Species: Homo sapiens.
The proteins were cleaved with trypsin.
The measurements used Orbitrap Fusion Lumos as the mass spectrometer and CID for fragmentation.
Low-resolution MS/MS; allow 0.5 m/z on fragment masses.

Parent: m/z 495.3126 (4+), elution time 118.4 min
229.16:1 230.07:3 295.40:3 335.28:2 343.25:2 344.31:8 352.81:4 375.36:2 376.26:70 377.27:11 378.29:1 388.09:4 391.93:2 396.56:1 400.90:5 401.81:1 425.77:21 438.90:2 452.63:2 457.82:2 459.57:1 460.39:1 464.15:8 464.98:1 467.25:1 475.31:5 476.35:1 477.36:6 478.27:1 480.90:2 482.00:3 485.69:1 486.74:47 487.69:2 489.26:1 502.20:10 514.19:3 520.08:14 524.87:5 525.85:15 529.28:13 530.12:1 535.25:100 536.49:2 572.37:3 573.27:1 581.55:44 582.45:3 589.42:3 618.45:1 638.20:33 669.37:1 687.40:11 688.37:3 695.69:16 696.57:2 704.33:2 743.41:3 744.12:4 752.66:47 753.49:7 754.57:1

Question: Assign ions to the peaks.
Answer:
- 376.26: y1
- 752.66: b10^2+
- 581.55: b7^2+
- 638.20: b8^2+
- 695.69: b9^2+
- 529.28: y8-NH3^2+ or y8-H2O^2+
- 377.27: y1 M+1
- 687.40: y4-NH3 or y11-H2O^2+
- 475.31: y2
- 524.87: b6^2+
- 352.81: y4^2+
- 295.40: y3^2+
- 589.42: y3
- 704.33: y4
- 476.35: y2 M+1

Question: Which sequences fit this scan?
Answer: [+229.1629]-K[+229.1629]GFLSGLLDNVK[+229.1629] [99%]

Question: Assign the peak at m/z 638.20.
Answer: m/z 638.20 is b8^2+: the first 8 residues (KGFLSGLL), charge 2+.

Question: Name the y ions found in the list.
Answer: y1, y2, y3 and y4.

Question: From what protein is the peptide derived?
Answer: Mitochondrial import inner membrane translocase subunit TIM44 (TIMM44, O43615), residues 57 to 68.